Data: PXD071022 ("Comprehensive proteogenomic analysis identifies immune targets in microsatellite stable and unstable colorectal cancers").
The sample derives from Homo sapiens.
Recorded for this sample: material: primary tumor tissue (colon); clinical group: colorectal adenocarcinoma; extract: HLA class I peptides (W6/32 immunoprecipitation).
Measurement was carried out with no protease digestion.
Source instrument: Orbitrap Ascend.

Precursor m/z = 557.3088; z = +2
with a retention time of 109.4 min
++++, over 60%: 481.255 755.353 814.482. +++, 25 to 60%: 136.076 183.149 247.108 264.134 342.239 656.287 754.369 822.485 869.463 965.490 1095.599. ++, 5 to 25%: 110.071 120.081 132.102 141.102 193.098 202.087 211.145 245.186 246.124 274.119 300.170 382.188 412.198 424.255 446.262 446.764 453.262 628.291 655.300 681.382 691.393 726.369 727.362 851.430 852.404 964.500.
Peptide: QYPFHVPLL (prob. 99%)
Modifications: none | Chemical formula: C56H80N12O12 | Theoretical neutral mass: 1112.6019 Da | Share of listed intensity explained: 64% | Cleavages seen: 4 of 8 | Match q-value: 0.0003 | Protein match: Lymphotoxin-alpha (LTA, P01374) | Residues the ladder does not order: Q1-Y2, P3-V6
Interpreted peaks:
- imm H, 110.07
- imm F, 120.08
- y1, 132.10
- imm Y, 136.08
- PL-CO internal, 183.15
- PL internal, 211.15
- y2, 245.19
- a2, 264.13
- b2-H2O, 274.12
- y3, 342.24
- PFH internal, 382.19
- PFHV internal, 481.26
- b5-H2O, 655.30
- b5-NH3, 656.29
- PFHVPL internal, 691.39
- b6-H2O, 754.37
- b6-NH3, 755.35
- y7, 822.49
- b7-H2O, 851.43
- b7-NH3, 852.40
- b8-H2O, 964.50
- b8-NH3, 965.49